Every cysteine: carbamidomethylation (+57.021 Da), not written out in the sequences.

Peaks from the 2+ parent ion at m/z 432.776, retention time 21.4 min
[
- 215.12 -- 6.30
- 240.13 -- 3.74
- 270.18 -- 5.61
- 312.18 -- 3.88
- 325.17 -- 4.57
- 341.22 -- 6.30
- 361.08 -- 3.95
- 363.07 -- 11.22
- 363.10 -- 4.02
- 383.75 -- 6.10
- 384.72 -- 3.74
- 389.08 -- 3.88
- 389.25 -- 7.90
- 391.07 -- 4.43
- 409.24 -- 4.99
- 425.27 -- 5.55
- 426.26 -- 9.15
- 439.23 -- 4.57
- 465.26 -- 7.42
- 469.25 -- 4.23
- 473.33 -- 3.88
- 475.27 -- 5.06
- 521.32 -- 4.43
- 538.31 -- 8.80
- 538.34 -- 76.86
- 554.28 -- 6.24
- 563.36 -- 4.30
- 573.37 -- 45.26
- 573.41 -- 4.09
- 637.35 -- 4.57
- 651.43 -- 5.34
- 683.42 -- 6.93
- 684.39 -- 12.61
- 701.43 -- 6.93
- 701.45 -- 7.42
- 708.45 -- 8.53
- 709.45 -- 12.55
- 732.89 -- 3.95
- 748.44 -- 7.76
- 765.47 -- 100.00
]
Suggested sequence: VGGILLHR - 0.99
Modifications: none; Molecular formula: C39H69N13O9; Share of listed intensity explained: 46%; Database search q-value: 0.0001; Neutral mass: 863.537 Da; Residues whose order the peaks leave open: H7-R8
Ion assignments: 312.18 y2 | 521.32 y4-NH3 | 538.34 y4 | 651.43 y5 | 708.45 y6 | 748.44 y7-NH3 | 765.47 y7

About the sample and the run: Derived from Brucella abortus. enzyme=trypsin. Analysis was carried out on timsTOF Pro.